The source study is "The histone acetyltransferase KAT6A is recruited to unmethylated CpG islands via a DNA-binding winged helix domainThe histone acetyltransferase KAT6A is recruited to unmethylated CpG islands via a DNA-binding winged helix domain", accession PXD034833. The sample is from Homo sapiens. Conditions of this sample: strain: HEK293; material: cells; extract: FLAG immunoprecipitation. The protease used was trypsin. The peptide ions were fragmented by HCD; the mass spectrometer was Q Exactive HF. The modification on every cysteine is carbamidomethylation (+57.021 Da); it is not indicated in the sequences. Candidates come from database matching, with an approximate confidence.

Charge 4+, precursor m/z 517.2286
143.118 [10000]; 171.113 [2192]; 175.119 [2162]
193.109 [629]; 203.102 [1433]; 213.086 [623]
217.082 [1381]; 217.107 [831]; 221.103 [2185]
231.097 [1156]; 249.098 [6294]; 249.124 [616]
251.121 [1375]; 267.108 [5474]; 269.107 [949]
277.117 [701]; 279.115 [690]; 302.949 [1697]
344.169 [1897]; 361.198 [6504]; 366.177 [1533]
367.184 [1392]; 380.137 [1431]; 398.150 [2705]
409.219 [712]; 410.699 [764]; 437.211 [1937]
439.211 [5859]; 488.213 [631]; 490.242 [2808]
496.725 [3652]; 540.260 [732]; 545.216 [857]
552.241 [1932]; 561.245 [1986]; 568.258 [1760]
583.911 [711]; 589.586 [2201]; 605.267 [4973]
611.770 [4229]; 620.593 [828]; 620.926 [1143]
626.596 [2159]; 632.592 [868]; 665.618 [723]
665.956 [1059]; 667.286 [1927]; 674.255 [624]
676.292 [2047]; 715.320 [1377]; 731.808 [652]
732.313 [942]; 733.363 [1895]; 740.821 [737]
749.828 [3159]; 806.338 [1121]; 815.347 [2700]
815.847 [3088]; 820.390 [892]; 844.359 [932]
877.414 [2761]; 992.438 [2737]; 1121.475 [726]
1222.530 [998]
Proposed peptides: {"AVEHMFETEDGSKDEWR": "99%"}
Modifications: none | Formula: C88H128N24O32S | Theoretical neutral mass: 2064.8847 Da | Mass error: +0.3 ppm | Share of listed intensity explained: 89% | Backbone bonds with an ion: 16 of 16 | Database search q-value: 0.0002 | Species: Homo sapiens | Precursor neutral mass: 2064.885 Da
Interpreted peaks: 175.119 -> y1 | 361.198 -> y2 | 490.242 -> y3 | 605.267 -> y4 | 733.363 -> y5 | 367.184 -> y5^2 | 820.390 -> y6 | 410.699 -> y6^2 | 877.414 -> y7 | 439.211 -> y7^2 | 992.438 -> y8 | 496.725 -> y8^2 | 1121.475 -> y9 | 561.245 -> y9^2 | 1222.530 -> y10 | 611.770 -> y10^2 | 676.292 -> y11^2 | 749.828 -> y12^2 | 815.347 -> y13^2 | 589.586 -> y14^3 | 632.592 -> y15^3 | 665.618 -> y16^3 | 171.113 -> b2 | 437.211 -> b4 | 568.258 -> b5 | 715.320 -> b6 | 844.359 -> b7 | 344.169 -> y2-NH3 | 488.213 -> y8-NH3^2 | 552.241 -> y9-H2O^2 | 667.286 -> y11-H2O^2 | 740.821 -> y12-H2O^2 | 806.338 -> y13-H2O^2 | 143.118 -> a2 | 409.219 -> a4 | 540.260 -> a5 | 203.102 -> int(ET-CO) | 213.086 -> int(ET-H2O) | 231.097 -> int(ET) | 249.098 -> int(EH-H2O) | 249.124 -> int(FE-CO) | 251.121 -> int(MF-CO) | 267.108 -> int(EH) | 269.107 -> int(HM) | 277.117 -> int(FE) | 279.115 -> int(MF) | 366.177 -> int(VEH) | 380.137 -> int(EHM-H2O) | 398.150 -> int(EHM) | 545.216 -> int(EHMF) | 665.956 -> y16^3 13C | 815.847 -> y13^2 13C